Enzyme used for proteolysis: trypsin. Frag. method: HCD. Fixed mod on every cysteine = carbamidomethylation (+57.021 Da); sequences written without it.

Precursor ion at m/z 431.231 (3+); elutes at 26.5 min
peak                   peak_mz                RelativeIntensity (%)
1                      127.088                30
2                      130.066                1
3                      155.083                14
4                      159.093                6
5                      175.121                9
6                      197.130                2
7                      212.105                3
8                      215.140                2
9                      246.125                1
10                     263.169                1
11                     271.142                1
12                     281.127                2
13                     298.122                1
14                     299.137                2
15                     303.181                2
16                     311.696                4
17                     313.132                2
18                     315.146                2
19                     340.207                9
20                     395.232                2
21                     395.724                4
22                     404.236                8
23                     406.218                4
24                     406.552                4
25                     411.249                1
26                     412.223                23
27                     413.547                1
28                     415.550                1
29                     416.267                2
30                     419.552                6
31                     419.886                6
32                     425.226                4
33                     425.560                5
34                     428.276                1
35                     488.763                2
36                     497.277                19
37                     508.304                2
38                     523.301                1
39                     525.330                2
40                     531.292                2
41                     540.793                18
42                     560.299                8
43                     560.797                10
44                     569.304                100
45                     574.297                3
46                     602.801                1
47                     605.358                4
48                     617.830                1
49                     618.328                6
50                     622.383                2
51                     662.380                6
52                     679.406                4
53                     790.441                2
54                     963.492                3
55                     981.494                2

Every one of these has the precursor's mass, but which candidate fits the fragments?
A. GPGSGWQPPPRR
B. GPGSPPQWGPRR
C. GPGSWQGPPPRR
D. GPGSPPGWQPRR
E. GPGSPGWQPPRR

Candidate C: GPGSWQGPPPRR.

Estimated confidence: 0.99
Interpreted peaks:
| m/z | ion |
|---|---|
| 175.121 | y1 |
| 428.276 | y3 |
| 525.330 | y4 |
| 263.169 | y4 2+ |
| 622.383 | y5 |
| 311.696 | y5 2+ |
| 679.406 | y6 |
| 340.207 | y6 2+ |
| 404.236 | y7 2+ |
| 497.277 | y8 2+ |
| 540.793 | y9 2+ |
| 569.304 | y10 2+ |
| 617.830 | y11 2+ |
| 412.223 | y11 3+ |
| 155.083 | b2 |
| 212.105 | b3 |
| 299.137 | b4 |
| 411.249 | y3-NH3 |
| 508.304 | y4-NH3 |
| 605.358 | y5-NH3 |
| 303.181 | y5-NH3 2+ |
| 662.380 | y6-NH3 |
| 790.441 | y7-NH3 |
| 395.724 | y7-NH3 2+ |
| 488.763 | y8-NH3 2+ |
| 560.299 | y10-H2O 2+ |
| 281.127 | b4-H2O |
| 127.088 | a2 |
| 271.142 | a4 |
| 425.226 | p-H2O 3+ |
| 315.146 | internal-WQ |
| 159.093 | immonium W |
| 425.560 | p-H2O 3+ iso1 |
| 560.797 | y10-H2O 2+ iso1 |